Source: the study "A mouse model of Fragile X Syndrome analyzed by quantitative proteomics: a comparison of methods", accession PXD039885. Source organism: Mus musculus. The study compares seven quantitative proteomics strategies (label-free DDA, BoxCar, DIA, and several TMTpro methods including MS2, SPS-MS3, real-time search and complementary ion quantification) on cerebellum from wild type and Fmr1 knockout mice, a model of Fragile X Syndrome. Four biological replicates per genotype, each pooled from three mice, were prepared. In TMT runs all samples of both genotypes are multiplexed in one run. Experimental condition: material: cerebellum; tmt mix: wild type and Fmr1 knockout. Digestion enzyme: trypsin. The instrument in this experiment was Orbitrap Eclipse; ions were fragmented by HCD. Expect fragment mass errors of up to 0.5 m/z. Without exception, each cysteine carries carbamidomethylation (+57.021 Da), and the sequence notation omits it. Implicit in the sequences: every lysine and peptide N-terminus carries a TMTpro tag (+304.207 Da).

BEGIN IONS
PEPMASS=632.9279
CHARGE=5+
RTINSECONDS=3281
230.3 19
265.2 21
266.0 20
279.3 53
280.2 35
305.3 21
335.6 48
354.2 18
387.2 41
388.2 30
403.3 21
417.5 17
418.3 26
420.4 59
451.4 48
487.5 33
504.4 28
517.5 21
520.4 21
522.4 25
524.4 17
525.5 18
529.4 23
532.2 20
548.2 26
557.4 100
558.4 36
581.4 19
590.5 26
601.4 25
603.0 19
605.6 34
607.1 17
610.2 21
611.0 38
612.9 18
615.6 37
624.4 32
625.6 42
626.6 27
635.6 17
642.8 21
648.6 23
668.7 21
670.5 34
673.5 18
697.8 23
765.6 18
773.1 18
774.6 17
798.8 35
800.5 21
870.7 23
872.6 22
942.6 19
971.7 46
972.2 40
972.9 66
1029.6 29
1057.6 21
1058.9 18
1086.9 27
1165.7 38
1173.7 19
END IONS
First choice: DHLYGTLDPNTREWTDGLFTHVLR
Chance of being right: 99%
Mods: only the fixed ones
Chemical formula: C136[13C]7H215N37[15N]2O42
Theoretical neutral mass: 3159.6062 Da
Mass error: -1.0 ppm
Source protein: Cytoplasmic dynein 1 heavy chain 1 (Dync1h1, Q9JHU4)
Organism: Mus musculus
Measured neutral mass: 3159.603 Da
Annotated peaks: y4 524.4, y5 625.6, y8 942.6, y9 1057.6, y16++ 971.7, b1 420.4, b2 557.4, b2++ 279.3, b3 670.5, b4++ 417.5, b14+++ 668.7, b5-H2O 872.6, a2 or y9++ 529.4, b2 13C 558.4